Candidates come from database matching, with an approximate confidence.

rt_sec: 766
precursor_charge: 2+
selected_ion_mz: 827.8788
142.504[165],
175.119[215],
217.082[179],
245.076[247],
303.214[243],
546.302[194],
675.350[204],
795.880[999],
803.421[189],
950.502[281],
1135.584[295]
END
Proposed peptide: DEM[+15.9949]QGQFKENEKR
Confidence: 0.99
Modified residues: oxidation on M3; Elemental formula: C67H107N21O26S; Calculated monoisotopic mass: 1653.7417 Da; Matched intensity: 89%; Cleavages seen: 7 of 12; Measured neutral mass: 1653.743 Da; Order taken from the database: D1-E2, M3-Q4, G5-Q6, F7-K8, N10-E11
Fragment assignments: 175.119 -> y1, 217.082 -> a2, 245.076 -> b2, 303.214 -> y2, 546.302 -> y4, 675.350 -> y5, 795.880 -> p-CH4SO++, 950.502 -> y7, 1135.584 -> y9

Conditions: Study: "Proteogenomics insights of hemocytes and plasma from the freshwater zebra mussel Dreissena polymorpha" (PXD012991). The biological source of the sample is Dreissena polymorpha. Proteolysis: trypsin. MS instrument: Q Exactive.